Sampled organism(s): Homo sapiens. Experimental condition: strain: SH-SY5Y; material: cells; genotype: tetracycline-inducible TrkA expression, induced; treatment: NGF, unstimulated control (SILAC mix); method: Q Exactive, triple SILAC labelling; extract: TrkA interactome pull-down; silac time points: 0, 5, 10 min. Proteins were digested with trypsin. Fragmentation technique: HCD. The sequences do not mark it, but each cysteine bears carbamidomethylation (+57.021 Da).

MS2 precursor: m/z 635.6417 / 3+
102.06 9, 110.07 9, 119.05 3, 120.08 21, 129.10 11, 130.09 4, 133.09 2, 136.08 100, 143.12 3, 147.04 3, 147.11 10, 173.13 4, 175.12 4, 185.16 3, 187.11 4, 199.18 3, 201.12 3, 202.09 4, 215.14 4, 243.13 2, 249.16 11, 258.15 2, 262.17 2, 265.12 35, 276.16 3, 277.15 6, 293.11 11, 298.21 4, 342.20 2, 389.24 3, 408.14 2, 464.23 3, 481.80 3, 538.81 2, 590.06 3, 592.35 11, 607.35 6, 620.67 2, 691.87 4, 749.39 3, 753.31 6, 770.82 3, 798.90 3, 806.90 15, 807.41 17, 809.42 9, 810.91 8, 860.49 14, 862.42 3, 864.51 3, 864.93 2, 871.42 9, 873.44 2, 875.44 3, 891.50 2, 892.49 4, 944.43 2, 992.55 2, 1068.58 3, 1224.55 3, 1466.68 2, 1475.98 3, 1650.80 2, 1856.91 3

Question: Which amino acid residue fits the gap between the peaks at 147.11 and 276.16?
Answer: gap=129.05; residue=glutamate (E); residue mass=129.04

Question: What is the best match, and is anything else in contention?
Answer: YQ[+0.9840]DDNSLAHPNLFIEK (confidence 0.99)

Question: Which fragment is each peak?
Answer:
ion	m/z
y1	147.11
y2	276.16
y3	389.24
y7	860.49
y9	1068.58
y12(2+)	691.87
y13(2+)	749.39
y14(2+)	806.90
y15(2+)	871.42
b2	293.11
b3	408.14
y1-18	129.10
y1-17	130.09
y2-18	258.15
y15-18(2+)	862.42
a2	265.12
internal SL-28	173.13
internal SL	201.12
internal IE-28	215.14
internal IE	243.13
Imm-E	102.06
Imm-H	110.07
Imm-F	120.08
Imm-Y	136.08
y14(2+) M+1	807.41

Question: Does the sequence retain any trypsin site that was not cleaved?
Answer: It has none.

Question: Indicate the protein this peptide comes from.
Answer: Serine/Arginine-related protein 53 (RSRC1, Q96IZ7), residues 294 to 309.

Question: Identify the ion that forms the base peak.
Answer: That's Imm-Y at m/z 136.08, in other words the immonium ion of tyrosine.